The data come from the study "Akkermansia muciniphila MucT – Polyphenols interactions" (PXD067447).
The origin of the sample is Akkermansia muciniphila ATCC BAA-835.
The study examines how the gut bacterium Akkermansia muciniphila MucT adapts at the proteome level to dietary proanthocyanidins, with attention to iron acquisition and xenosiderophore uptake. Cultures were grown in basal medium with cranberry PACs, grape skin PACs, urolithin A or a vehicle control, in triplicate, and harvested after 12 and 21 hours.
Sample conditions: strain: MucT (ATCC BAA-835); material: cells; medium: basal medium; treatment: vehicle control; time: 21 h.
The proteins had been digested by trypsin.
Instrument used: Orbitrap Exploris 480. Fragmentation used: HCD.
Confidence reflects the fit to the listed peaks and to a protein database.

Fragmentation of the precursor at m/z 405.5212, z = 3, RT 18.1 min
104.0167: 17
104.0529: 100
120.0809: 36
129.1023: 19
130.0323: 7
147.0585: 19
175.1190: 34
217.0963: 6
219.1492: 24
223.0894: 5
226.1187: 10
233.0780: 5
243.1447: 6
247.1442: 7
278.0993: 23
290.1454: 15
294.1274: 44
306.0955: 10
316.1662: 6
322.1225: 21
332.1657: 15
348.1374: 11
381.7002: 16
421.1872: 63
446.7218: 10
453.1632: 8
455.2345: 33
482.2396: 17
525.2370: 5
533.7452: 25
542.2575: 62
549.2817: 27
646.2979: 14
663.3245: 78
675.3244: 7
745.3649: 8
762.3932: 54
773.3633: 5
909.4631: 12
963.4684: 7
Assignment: MC[Propionamide]FVNKMDR (prob. 90%)
Modified residues: propionamide on C2 | Chemical formula: C50H83N15O14S3 | Theoretical neutral mass: 1213.5406 Da | Mass error: +1.0 ppm | Matched intensity: 83% | Observed mass: 1213.542 Da
Assignments:
104.0167: 17 (unknown)
104.0529: 100 (immonium M)
120.0809: 36 (immonium F)
129.1023: 19 (unknown)
130.0323: 7 (unknown)
147.0585: 19 (unknown)
175.1190: 34 (y1)
217.0963: 6 (unknown)
219.1492: 24 (int FV-CO)
223.0894: 5 (unknown)
226.1187: 10 (unknown)
233.0780: 5 (unknown)
243.1447: 6 (int NK)
247.1442: 7 (int FV)
278.0993: 23 (a2)
290.1454: 15 (y2)
294.1274: 44 (int C[Propionamide]F-CO)
306.0955: 10 (b2)
316.1662: 6 (unknown)
322.1225: 21 (int C[Propionamide]F)
332.1657: 15 (y5(2+))
348.1374: 11 (unknown)
381.7002: 16 (y6(2+))
421.1872: 63 (y3)
446.7218: 10 (y7-NH3(2+))
453.1632: 8 (b3)
455.2345: 33 (y7(2+))
482.2396: 17 (unknown)
525.2370: 5 (unknown)
533.7452: 25 (y8-NH3(2+))
542.2575: 62 (y8(2+))
549.2817: 27 (y4)
646.2979: 14 (y5-NH3)
663.3245: 78 (y5)
675.3244: 7 (unknown)
745.3649: 8 (y6-NH3)
762.3932: 54 (y6)
773.3633: 5 (unknown)
909.4631: 12 (y7)
963.4684: 7 (unknown)